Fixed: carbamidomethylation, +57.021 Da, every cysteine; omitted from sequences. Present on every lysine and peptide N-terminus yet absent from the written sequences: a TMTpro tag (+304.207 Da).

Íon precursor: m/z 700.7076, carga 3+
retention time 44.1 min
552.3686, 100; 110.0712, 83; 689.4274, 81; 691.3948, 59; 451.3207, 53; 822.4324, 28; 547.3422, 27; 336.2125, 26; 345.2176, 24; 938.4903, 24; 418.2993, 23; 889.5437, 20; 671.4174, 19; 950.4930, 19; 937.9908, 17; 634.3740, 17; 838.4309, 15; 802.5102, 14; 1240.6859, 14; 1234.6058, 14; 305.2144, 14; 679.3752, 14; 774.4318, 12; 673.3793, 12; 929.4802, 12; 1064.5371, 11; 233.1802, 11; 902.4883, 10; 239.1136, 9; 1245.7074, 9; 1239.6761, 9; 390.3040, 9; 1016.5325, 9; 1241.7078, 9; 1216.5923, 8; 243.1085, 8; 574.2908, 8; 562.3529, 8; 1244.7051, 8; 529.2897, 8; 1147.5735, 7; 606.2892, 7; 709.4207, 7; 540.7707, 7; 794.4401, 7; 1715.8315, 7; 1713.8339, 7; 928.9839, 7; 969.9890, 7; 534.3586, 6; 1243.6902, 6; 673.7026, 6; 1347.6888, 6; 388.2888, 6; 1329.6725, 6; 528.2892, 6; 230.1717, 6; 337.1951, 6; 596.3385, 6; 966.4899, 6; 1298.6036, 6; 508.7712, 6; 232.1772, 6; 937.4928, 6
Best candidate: LESGMQNM(ox)SIHTK, moderate, 70% / LESGM(ox)QNMSIHTK, very low, 25%
What each peak is (first sequence):
y1+	451.32
y2+	552.37
y3+	689.43
y3++	345.22
y4+	802.51
y5+	889.54
b1+	418.30
b2+	547.34
b3+	634.37
b4+	691.39
b5+	822.43
b6+	950.49
b7+	1064.54
b9+	1298.60
y2-H2O+	534.36
y3-H2O+	671.42
y3-H2O++	336.21
b4-H2O+	673.38
b8-CH4SO+	1147.57
b9-CH4SO+	1234.61
b10-CH4SO+	1347.69
a1+	390.30
a5+	794.44
precursor-CH4SO+++	679.38
internal HT	239.11
internal QN	243.11
immonium H	110.07
tag ion	305.21

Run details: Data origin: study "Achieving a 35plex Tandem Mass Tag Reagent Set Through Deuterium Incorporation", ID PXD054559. Source organism: Homo sapiens. Recorded for this sample: material: cells. Cleavage enzyme: trypsin. Dissociation method: HCD.